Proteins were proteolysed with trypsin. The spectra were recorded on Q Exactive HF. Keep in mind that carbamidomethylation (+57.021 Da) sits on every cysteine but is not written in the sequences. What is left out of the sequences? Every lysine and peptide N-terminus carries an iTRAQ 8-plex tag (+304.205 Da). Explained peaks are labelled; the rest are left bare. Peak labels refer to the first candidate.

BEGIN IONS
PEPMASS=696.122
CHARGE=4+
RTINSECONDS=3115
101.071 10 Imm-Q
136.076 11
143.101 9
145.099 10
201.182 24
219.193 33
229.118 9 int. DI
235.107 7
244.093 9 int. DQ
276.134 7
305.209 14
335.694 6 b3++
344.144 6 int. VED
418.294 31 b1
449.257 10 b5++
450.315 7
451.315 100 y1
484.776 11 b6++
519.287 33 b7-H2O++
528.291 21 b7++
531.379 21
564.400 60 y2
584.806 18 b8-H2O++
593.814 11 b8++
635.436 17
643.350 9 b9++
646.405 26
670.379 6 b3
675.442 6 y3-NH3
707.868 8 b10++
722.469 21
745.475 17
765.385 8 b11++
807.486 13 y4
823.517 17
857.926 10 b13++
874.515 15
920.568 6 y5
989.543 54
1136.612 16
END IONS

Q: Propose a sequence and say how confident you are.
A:
#1 LHDINASMVEDQGFLDQLK (very strong)